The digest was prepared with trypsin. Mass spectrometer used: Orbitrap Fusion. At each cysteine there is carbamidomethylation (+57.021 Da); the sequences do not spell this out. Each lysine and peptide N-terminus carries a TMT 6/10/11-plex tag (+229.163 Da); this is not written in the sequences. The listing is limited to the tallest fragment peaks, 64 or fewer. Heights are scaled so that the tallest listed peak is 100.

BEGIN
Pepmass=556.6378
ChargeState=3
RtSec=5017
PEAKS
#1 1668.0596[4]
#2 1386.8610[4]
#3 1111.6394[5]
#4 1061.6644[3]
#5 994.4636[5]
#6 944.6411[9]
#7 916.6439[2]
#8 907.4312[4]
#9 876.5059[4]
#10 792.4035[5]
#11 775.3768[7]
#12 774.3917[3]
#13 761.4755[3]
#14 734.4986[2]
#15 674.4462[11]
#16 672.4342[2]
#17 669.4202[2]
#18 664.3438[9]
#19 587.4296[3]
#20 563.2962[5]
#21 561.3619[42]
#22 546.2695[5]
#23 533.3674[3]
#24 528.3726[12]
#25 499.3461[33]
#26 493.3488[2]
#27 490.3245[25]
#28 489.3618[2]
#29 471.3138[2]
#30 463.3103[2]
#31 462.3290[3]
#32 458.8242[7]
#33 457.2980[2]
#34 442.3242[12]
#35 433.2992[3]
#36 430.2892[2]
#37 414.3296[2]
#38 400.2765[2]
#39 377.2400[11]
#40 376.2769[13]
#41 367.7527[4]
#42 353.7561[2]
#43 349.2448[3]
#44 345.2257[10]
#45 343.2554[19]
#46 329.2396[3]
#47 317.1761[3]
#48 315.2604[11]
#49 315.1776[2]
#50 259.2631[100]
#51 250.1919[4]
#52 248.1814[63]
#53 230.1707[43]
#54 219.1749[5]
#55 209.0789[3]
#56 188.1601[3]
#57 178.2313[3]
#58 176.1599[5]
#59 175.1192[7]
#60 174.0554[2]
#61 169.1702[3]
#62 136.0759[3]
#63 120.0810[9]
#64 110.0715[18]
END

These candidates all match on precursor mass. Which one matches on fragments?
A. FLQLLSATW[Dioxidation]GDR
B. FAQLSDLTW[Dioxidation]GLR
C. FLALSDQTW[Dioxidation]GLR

Candidate C, FLALSDQTW[Dioxidation]GLR. b and y ions matched in the spectrum: 3 for A, 5 for B and 13 for C.

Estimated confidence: 90%
Marked peaks: 175.12 is y1 +R, 345.23 is y3 +GL, 563.30 is y4 +W[Dioxidation], 664.34 is y5 +T, 792.40 is y6 +Q, 907.43 is y7 +D, 994.46 is y8 +S, 377.24 is b1 +F, 490.32 is b2 +L, 561.36 is b3 +A, 674.45 is b4 +L, 761.48 is b5 +S, 876.51 is b6 +D, 546.27 is y4-NH3, 774.39 is y6-H2O, 775.38 is y6-NH3, 349.24 is a1, 462.33 is a2, 533.37 is a3, 120.08 is imm F, 230.17 is intact tag